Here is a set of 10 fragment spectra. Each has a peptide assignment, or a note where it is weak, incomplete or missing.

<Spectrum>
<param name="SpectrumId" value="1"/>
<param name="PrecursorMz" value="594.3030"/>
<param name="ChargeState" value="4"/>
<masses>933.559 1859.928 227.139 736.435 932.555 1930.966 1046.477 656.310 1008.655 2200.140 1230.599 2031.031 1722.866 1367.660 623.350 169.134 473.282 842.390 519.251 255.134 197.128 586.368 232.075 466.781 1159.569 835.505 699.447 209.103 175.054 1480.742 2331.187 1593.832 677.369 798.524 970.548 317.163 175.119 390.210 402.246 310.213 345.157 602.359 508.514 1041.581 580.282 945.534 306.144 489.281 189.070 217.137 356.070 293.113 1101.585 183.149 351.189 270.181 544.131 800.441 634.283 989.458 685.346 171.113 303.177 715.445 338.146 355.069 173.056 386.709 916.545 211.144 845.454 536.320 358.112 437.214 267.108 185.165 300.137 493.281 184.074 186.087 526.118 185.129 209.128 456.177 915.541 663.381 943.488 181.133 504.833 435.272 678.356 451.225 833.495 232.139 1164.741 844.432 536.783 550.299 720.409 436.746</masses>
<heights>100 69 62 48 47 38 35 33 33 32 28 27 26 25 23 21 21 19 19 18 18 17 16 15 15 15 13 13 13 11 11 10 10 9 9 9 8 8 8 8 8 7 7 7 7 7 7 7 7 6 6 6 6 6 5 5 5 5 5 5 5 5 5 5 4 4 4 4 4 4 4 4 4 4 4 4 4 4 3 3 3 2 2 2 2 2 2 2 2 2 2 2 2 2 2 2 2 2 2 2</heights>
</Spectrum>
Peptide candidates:
1. [+43.0058]-MGIVAHEILHALGFWHEQSR (fairly high, 90%)
Fragment assignments:
b1: 175.054
y1: 175.119
b2: 232.075
internal GIV: 270.181
a3: 317.163
internal AHE: 338.146
b3: 345.157
y3: 390.210
internal ILHA: 435.272
internal VAHE: 437.214
y4: 519.251
y9^2+: 580.282
y5: 656.310
y6: 842.390
y7: 989.458
y8: 1046.477
y9: 1159.569
y10: 1230.599
y11: 1367.660
y12: 1480.742
y13: 1593.832
y14: 1722.866
y15: 1859.928
y16: 1930.966
y19: 2200.140

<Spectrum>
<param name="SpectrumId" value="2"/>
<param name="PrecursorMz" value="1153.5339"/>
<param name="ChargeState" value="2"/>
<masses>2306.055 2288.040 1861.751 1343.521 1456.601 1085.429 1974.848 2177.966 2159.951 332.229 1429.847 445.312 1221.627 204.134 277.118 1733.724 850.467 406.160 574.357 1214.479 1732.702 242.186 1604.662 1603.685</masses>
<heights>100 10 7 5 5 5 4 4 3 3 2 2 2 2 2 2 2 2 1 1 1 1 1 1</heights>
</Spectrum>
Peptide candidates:
1. C[+57.0215]LANN[-17.0265]REEDEEIFEELKGK (very low, 35%)
2. C[+57.0215]LAN[-17.0265]NREEDEEIFEELKGK (very low, 35%)
Fragment assignments (best match):
y2: 204.134
y3: 332.229
internal FEE: 406.160
y4: 445.312
y5: 574.357
y7: 850.467
b9: 1085.429
b10: 1214.479
y10: 1221.627
b11: 1343.521
b12: 1456.601
b13: 1603.685
b14: 1732.702
b15: 1861.751
b16: 1974.848
b18: 2159.951
parent: 2306.055

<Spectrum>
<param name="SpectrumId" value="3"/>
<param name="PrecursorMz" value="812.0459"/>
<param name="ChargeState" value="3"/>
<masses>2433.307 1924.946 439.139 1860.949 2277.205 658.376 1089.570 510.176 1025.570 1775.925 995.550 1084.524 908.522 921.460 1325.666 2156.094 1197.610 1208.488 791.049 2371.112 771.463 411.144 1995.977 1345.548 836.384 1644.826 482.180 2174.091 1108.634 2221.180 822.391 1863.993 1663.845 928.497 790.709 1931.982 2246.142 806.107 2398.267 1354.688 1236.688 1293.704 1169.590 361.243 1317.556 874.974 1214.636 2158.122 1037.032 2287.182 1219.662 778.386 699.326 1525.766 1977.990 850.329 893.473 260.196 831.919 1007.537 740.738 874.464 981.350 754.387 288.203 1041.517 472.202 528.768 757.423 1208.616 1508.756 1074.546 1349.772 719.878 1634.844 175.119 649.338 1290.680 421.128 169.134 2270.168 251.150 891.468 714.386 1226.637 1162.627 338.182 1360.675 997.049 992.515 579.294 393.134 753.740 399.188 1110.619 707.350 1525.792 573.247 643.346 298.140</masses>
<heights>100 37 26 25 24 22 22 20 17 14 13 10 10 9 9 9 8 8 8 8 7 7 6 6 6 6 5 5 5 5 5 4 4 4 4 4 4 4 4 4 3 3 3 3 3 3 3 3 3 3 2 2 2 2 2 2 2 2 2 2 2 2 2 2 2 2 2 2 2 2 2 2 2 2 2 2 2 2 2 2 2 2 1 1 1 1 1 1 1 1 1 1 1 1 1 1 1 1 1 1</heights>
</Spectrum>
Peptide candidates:
1. C[+39.9949]GTHAPGWMVGAHPTLAQGM[+15.9949]VTR (medium, 70%)
Fragment assignments:
y1: 175.119
a4: 411.144
b4-H2O: 421.128
b4: 439.139
internal PGWM: 472.202
b9-H2O^2+: 482.180
b5: 510.176
y5: 579.294
y12^2+: 649.338
y6: 707.350
y7-CH4SO: 714.386
y7: 778.386
parent-CH4SO^3+: 790.709
parent-CH4SO^3+ M+1: 791.049
b8: 850.329
y8: 891.468
y9: 992.515
y10-CH4SO: 1025.570
y10: 1089.570
y11-CH4SO: 1162.627
b12: 1208.488
y11-H2O: 1208.616
y11: 1226.637
a13: 1317.556
b13: 1345.548
y13: 1354.688
y18-CH4SO: 1860.949
y18: 1924.946
y19-CH4SO: 1931.982
y19-H2O: 1977.990
y19: 1995.977

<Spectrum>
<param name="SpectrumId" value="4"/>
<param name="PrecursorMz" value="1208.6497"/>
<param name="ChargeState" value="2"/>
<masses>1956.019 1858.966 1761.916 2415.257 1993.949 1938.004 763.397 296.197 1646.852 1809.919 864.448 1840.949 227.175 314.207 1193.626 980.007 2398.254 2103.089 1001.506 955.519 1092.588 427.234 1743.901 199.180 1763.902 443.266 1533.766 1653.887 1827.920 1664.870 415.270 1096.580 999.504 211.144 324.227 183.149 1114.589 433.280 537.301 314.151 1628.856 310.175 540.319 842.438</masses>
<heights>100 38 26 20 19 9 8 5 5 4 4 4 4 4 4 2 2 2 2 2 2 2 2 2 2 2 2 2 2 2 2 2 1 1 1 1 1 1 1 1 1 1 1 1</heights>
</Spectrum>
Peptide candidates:
1. ILSFPPPPSN[-17.0265]GLVLHTPENLYK (medium, 70%)
Fragment assignments:
a2: 199.180
b2: 227.175
b3-H2O: 296.197
y2: 310.175
b3: 314.207
b4-H2O: 443.266
y4: 537.301
b5-H2O: 540.319
y6: 763.397
y7: 864.448
y8: 1001.506
y9-H2O: 1096.580
y9: 1114.589
y15-H2O: 1646.852
b16: 1653.887
y15: 1664.870
y16-H2O: 1743.901
y16: 1761.916
y17-H2O: 1840.949
y17: 1858.966
y18-H2O: 1938.004
y18: 1956.019
y19: 2103.089

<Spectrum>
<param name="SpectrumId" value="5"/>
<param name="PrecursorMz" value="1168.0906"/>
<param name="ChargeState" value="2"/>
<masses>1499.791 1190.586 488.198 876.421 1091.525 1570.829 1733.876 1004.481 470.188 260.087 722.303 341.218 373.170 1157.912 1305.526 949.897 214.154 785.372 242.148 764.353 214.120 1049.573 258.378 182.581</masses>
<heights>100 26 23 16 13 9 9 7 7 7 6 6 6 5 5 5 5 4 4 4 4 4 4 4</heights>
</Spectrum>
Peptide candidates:
1. SGDIDIYAPLVVSGAGFFNTYK at M+1 (fairly high, 90%)
Fragment assignments:
b3: 260.087
b4: 373.170
b5-H2O: 470.188
b5: 488.198
b7: 764.353
y7: 876.421
y9: 1004.481
y10: 1091.525
y11: 1190.586
y14: 1499.791
y15: 1570.829
y16: 1733.876

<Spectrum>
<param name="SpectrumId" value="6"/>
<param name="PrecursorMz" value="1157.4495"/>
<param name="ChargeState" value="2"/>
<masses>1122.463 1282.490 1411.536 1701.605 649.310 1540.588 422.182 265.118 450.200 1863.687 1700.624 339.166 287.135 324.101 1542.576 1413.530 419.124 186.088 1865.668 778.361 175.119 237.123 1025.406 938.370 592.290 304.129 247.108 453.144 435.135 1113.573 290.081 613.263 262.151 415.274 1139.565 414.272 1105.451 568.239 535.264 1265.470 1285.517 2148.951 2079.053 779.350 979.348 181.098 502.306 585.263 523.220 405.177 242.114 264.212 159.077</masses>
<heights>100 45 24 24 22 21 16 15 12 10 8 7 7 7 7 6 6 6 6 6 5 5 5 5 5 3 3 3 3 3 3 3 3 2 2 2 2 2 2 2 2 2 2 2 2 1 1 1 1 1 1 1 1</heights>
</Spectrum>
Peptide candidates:
1. YTGQYC[+57.0215]EEC[+57.0215]PSC[+57.0215]EGGIC[+57.0215]SR at M+1 (fairly high, 90%)
Fragment assignments:
internal TG: 159.077
y1: 175.119
internal GQ: 186.088
a2: 237.123
b2-H2O: 247.108
y2: 262.151
b2: 265.118
internal TGQ: 287.135
internal C[+57.0215]E: 290.081
b3-H2O: 304.129
internal YC[+57.0215]: 324.101
internal C[+57.0215]EE: 419.124
y3: 422.182
internal YC[+57.0215]E-H2O: 435.135
b4: 450.200
internal YC[+57.0215]E: 453.144
y4: 535.264
a5: 585.263
y5: 592.290
b5: 613.263
y6: 649.310
y7: 778.361
y8: 938.370
y9: 1025.406
y10-NH3: 1105.451
y10: 1122.463
y11-NH3: 1265.470
y11: 1282.490
y12: 1411.536
y13: 1540.588
y14: 1700.624
y15: 1863.687

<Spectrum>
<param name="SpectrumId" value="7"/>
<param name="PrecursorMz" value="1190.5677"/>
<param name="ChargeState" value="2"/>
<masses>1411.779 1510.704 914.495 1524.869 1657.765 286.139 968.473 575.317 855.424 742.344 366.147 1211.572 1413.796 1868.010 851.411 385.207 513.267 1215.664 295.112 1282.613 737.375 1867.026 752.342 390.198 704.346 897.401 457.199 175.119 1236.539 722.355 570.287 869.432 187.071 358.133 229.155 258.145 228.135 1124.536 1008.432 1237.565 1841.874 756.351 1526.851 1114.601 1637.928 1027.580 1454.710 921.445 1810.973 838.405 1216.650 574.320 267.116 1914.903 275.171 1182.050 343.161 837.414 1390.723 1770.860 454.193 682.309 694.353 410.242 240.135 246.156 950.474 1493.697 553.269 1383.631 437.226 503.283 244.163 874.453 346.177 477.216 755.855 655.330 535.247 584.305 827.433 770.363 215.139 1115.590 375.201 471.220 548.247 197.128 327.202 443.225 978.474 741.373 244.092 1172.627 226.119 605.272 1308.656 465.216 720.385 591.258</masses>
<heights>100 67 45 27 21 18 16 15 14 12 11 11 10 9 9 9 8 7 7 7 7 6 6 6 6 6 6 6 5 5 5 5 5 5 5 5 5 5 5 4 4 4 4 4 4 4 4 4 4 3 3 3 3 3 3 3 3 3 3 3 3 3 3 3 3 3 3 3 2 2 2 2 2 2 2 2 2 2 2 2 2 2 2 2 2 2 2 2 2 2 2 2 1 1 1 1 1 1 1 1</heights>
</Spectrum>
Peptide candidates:
1. YMAVGSLFPMASGVAC[+57.0215]YAIDQK at M+1 (high, 99%)
Fragment assignments:
internal AVG: 228.135
y2-NH3: 258.145
a2: 267.116
y2: 275.171
b2: 295.112
b3: 366.147
y3: 390.198
b4: 465.216
y4: 503.283
y5: 574.320
b6-H2O: 591.258
b7-H2O: 704.346
b7: 722.355
y6: 737.375
y14^2+: 755.855
y14^2+ M+1: 756.351
b8-H2O: 851.411
b8: 869.432
y7: 897.401
y10: 1124.536
y11: 1211.572
b12-H2O: 1237.565
y12: 1282.613
y14-NH3: 1493.697
y14: 1510.704
y15: 1657.765
y16: 1770.860
y18: 1914.903

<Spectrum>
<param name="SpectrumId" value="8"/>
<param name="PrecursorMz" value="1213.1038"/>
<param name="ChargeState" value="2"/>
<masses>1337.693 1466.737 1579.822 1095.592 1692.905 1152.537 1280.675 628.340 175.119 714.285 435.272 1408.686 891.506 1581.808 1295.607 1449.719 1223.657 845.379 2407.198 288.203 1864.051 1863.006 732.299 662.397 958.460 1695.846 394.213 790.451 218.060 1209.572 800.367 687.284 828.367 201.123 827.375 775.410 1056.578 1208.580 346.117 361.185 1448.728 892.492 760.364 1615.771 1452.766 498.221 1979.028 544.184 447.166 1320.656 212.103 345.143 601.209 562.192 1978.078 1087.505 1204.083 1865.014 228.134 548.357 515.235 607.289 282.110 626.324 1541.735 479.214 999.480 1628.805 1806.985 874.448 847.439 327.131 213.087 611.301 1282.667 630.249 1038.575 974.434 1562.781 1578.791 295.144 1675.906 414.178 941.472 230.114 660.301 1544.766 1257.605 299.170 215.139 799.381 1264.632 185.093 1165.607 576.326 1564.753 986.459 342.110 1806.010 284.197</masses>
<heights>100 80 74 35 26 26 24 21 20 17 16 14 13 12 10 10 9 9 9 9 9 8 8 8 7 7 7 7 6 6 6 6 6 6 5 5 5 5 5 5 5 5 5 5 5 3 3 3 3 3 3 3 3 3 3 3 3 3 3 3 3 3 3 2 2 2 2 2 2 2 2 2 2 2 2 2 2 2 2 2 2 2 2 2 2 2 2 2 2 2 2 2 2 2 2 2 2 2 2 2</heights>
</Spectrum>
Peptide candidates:
1. GC[+57.0215]QTDGLLLEGGQGFTQNLFIR at M+1 (high, 99%)
Fragment assignments:
y1: 175.119
internal QT-H2O: 212.103
b2: 218.060
internal NL: 228.134
internal QT: 230.114
internal GLL: 284.197
y2: 288.203
internal QTD-H2O: 327.131
internal QTD: 345.143
b3: 346.117
y3: 435.272
b4: 447.166
b5-H2O: 544.184
y4: 548.357
b5: 562.192
b6-H2O: 601.209
y5: 662.397
b7-H2O: 714.285
b7: 732.299
y6: 790.451
b8-H2O: 827.375
b8: 845.379
y7: 891.506
b9: 958.460
y8: 1038.575
b10: 1087.505
y9: 1095.592
parent-NH3^2+: 1204.083
y10: 1223.657
y11: 1280.675
y12-NH3: 1320.656
y12: 1337.693
y13-H2O: 1448.728
y13-NH3: 1449.719
y13: 1466.737
y14-NH3: 1562.781
y14: 1579.822
y15: 1692.905
y16: 1806.010
y17: 1863.006

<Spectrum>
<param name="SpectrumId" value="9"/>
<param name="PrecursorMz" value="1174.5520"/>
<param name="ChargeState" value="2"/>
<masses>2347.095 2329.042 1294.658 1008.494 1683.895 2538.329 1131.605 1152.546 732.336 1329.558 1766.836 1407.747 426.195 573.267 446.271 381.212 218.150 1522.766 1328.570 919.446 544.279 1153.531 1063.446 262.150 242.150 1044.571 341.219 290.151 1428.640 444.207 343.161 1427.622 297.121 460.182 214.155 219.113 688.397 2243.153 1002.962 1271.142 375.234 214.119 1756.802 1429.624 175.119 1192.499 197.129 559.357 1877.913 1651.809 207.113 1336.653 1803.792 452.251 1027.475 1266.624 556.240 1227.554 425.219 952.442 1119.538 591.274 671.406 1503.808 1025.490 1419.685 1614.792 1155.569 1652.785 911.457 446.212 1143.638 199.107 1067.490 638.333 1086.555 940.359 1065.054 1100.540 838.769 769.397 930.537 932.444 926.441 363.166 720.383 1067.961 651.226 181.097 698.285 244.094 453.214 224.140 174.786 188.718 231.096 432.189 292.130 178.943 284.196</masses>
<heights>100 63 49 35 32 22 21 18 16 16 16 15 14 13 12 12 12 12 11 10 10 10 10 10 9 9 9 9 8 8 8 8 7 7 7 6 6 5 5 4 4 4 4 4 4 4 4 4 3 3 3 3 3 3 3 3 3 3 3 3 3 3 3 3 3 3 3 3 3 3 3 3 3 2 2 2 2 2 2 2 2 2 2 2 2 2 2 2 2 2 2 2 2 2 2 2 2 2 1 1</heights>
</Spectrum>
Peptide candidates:
1. FAAYQDEDIYSNLEEIALSR at M+1 (low, 60%)
2. FAAYQ[+0.9840]DEDIYSNLEEIALSR (very low, 25%)
Fragment assignments (best match):
y1: 175.119
b2: 219.113
y2: 262.150
b3: 290.151
internal AYQ: 363.166
y3: 375.234
a4: 425.219
internal SNLE: 444.207
y4: 446.271
b4: 453.214
y5: 559.357
y6: 688.397
y8: 930.537
b8: 940.359
y9: 1044.571
y19^2+: 1100.540
y10: 1131.605
y11: 1294.658
y12: 1407.747
y13: 1522.766
y14: 1651.809
y15: 1766.836
parent: 2347.095

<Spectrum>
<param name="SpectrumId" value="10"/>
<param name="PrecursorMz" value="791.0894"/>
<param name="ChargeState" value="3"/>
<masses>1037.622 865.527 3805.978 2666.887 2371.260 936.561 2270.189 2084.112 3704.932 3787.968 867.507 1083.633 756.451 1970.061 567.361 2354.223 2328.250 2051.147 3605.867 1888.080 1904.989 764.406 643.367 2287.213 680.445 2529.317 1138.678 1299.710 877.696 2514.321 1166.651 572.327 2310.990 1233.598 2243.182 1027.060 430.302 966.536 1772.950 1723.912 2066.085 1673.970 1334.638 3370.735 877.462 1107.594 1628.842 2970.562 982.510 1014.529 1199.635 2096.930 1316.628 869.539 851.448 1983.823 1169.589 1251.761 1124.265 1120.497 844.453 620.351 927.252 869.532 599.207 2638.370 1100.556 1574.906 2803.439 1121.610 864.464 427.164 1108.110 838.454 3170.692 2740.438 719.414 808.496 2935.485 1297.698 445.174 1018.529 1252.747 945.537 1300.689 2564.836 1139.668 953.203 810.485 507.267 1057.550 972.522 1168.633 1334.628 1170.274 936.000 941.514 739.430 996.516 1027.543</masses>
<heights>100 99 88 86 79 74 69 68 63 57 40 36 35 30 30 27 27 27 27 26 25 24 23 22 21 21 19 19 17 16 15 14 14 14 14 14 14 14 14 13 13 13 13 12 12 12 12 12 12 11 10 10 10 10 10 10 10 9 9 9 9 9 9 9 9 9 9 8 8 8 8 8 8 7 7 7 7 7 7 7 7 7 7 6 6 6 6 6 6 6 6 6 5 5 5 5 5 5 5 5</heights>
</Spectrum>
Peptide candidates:
1. [+43.0058]-NYYDVVSHVITPAIIAHFIR (fairly high, 85%)
Fragment assignments:
y4: 572.327
b4: 599.207
y5: 643.367
y6-NH3: 739.430
y6: 756.451
y7: 869.539
y9: 1037.622
y19^2+: 1107.594
b9: 1120.497
y10: 1138.678
b10: 1233.598
y11: 1251.761
b11-H2O: 1316.628
b11: 1334.638
y14: 1574.906
y15: 1673.970
y17: 1888.080
y18: 2051.147
b18-H2O: 2066.085
parent: 2371.260

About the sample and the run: Organism of origin: Nematostella vectensis. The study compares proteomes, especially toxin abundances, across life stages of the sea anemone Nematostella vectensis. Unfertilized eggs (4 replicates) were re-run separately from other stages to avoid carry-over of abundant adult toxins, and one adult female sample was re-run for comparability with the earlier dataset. The peptides come from proteins digested with trypsin. The mass spectrometer used for acquisition was Q Exactive. Fragment peaks have been charge-reduced to 1+ wherever their charge could be determined.